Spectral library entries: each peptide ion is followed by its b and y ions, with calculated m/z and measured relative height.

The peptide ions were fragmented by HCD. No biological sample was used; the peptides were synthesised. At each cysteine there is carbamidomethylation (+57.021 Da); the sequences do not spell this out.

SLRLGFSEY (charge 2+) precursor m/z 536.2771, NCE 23
* 182.081 : 100.0 <y1>
* 890.473 : 82.3 <b8>
* 445.740 : 34.3 <b8++>
* 674.398 : 28.1 <b6>
* 761.430 : 26.6 <b7>
* 357.224 : 16.0 <b3>
* 398.156 : 12.0 <y3>
* 871.431 : 10.0 <y7>
* 311.124 : 9.6 <y2>
* 201.123 : 7.7 <b2>
* 470.309 : 6.2 <b4>
* 715.330 : 5.9 <y6>
* 381.219 : 4.1 <b7++>
* 545.224 : 3.1 <y4>
* 602.246 : 1.7 <y5>
* 337.703 : 1.1 <b6++>
* 492.761 : 0.4 <y8++>
* 984.515 : 0.2 <y8>

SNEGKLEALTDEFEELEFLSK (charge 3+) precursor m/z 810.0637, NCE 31
* 994.509 : 100.0 <y8>
* 234.145 : 84.7 <y2>
* 1141.578 : 72.2 <y9>
* 865.467 : 71.2 <y7>
* 494.297 : 67.9 <y4>
* 942.489 : 67.4 <b9>
* 623.340 : 63.6 <y5>
* 736.424 : 49.0 <y6>
* 829.405 : 48.3 <b8>
* 347.229 : 38.8 <y3>
* 758.368 : 35.9 <b7>
* 147.113 : 35.4 <y1>
* 202.082 : 33.2 <b2>
* 1287.606 : 29.7 <b12>
* 1158.564 : 24.0 <b11>
* 1385.647 : 21.0 <y11>
* 629.325 : 20.9 <b6>
* 331.125 : 19.8 <b3>
* 644.307 : 18.3 <b12++>
* 522.272 : 18.2 <b10++>
* 1043.537 : 17.3 <b10>
* 415.206 : 16.2 <b8++>
* 571.292 : 13.8 <y9++>

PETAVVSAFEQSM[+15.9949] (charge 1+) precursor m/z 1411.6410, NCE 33
* 498.256 : 100.0 <b5>
* 399.187 : 95.9 <b4>
* 328.150 : 55.3 <b3>
* 227.103 : 35.8 <b2>
* 597.324 : 35.2 <b6>
* 253.085 : 22.9 <y2>
* 684.356 : 11.9 <b7>
* 166.053 : 9.5 <y1>
* 755.393 : 7.5 <b8>
* 657.255 : 5.7 <y5>
* 902.462 : 4.5 <b9>
* 1031.504 : 4.0 <b10>
* 815.324 : 3.9 <y7>

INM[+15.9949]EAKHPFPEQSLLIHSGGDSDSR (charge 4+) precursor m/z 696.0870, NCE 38
* 262.151 : 100.0 <y2>
* 780.312 : 55.9 <y8>
* 917.371 : 47.2 <y9>
* 464.210 : 24.4 <y4>
* 693.280 : 23.8 <y7>
* 1030.455 : 23.4 <y10>
* 1143.539 : 14.6 <y11>
* 459.189 : 14.5 <y9++>
* 175.119 : 12.8 <y1>
* 849.408 : 12.3 <y16++>
* 228.134 : 12.3 <b2>
* 1343.655 : 5.5 <y13>
* 971.469 : 5.3 <y18++>
* 636.258 : 4.6 <y6>
* 840.403 : 4.1 <b7>
* 375.170 : 3.4 <b3>
* 1084.524 : 3.0 <b9>
* 1256.623 : 3.0 <y12>
* 672.331 : 2.9 <y13++>
* 515.731 : 2.8 <y10++>
* 736.360 : 2.7 <y14++>
* 736.366 : 2.7 <y20+++>
* 377.178 : 2.6 <y3>
* 1697.809 : 2.5 <y16>
* 566.608 : 2.3 <y16+++>
* 922.942 : 2.1 <y17++>
* 542.766 : 2.1 <b9++>
* 800.882 : 2.0 <y15++>
* 534.257 : 1.7 <y15+++>
* 504.212 : 1.7 <b4>
* 703.344 : 1.7 <b6>
* 579.237 : 1.7 <y5>
* 575.249 : 1.6 <b5>
* 1471.714 : 1.3 <y14>
* 572.273 : 1.3 <y11++>
* 628.815 : 1.3 <y12++>
* 655.814 : 1.2 <b11++>

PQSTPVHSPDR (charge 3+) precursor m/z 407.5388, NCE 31
* 474.231 : 100.0 <y4>
* 611.290 : 66.7 <y5>
* 387.199 : 56.9 <y3>
* 306.148 : 55.6 <y5++>
* 404.209 : 53.4 <y7++>
* 175.119 : 47.4 <y1>
* 807.411 : 37.7 <y7>
* 414.198 : 34.4 <b4>
* 226.119 : 32.0 <b2>
* 498.249 : 16.4 <y9++>
* 610.320 : 13.8 <b6>
* 374.193 : 12.6 <b7++>
* 454.733 : 12.5 <y8++>
* 710.358 : 8.8 <y6>
* 511.251 : 6.0 <b5>
* 562.278 : 5.8 <y10++>
* 313.151 : 5.4 <b3>
* 417.709 : 4.8 <b8++>
* 908.458 : 4.7 <y8>
* 355.683 : 4.4 <y6++>
* 290.146 : 2.5 <y2>

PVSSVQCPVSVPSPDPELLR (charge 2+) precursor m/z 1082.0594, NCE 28
* 1023.547 : 100.0 <y9>
* 627.382 : 49.6 <y5>
* 1405.769 : 49.1 <y13>
* 758.350 : 21.7 <b7>
* 1209.647 : 18.6 <y11>
* 1565.799 : 16.0 <y14>
* 1140.572 : 13.9 <b11>
* 598.320 : 13.4 <b6>
* 954.471 : 11.9 <b9>
* 1693.858 : 9.9 <y15>
* 371.193 : 7.0 <b4>
* 470.261 : 6.9 <b5>
* 284.160 : 6.3 <b3>
* 839.462 : 6.2 <y7>
* 1041.503 : 5.8 <b10>
* 175.119 : 5.1 <y1>
* 197.128 : 5.1 <b2>
* 1536.736 : 4.3 <b15>
* 401.287 : 2.7 <y3>
* 1308.716 : 2.6 <y12>
* 288.203 : 2.0 <y2>
* 783.403 : 1.8 <y14++>
* 855.403 : 1.8 <b8>
* 1324.657 : 1.7 <b13>
* 983.999 : 1.4 <y18++>
* 1879.958 : 1.3 <y17>
* 1792.926 : 1.3 <y16>
* 847.433 : 1.2 <y15++>
* 703.388 : 0.8 <y13++>

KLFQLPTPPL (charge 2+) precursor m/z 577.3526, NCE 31
* 326.207 : 100.0 <y3>
* 229.155 : 44.7 <y2>
* 828.498 : 41.4 <b7>
* 630.397 : 17.3 <b5>
* 637.392 : 3.2 <y6>
* 517.313 : 3.0 <b4>
* 727.450 : 2.7 <b6>
* 524.308 : 2.0 <y5>
* 925.551 : 1.9 <b8>
* 427.255 : 1.2 <y4>
* 242.186 : 1.1 <b2>
* 414.753 : 1.0 <b7++>

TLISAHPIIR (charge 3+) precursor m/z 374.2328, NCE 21
* 453.780 : 100.0 <y8++>
* 397.238 : 31.2 <y7++>
* 498.340 : 22.0 <y4>
* 215.139 : 15.2 <b2>
* 318.203 : 9.1 <y5++>
* 510.322 : 7.6 <y9++>
* 353.722 : 5.3 <y6++>
* 249.674 : 2.9 <y4++>
* 793.468 : 2.8 <y7>
* 635.399 : 2.6 <y5>
* 706.436 : 2.0 <y6>
* 175.119 : 1.4 <y1>
* 401.287 : 0.7 <y3>
* 288.203 : 0.6 <y2>
* 328.223 : 0.5 <b3>
* 312.179 : 0.2 <b6++>
* 623.351 : 0.2 <b6>
* 415.255 : 0.1 <b4>
* 906.552 : 0.1 <y8>

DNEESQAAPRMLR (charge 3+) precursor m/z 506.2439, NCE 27
* 515.285 : 100.0 <y9++>
* 644.327 : 74.5 <y11++>
* 579.806 : 61.9 <y10++>
* 230.077 : 19.3 <b2>
* 471.769 : 18.0 <y8++>
* 407.739 : 17.6 <y7++>
* 372.221 : 13.4 <y6++>
* 336.702 : 7.1 <y5++>
* 359.120 : 5.3 <b3>
* 175.119 : 3.2 <y1>
* 701.349 : 0.7 <y12++>
* 488.162 : 0.6 <b4>
* 575.194 : 0.6 <b5>
* 419.243 : 0.5 <y3>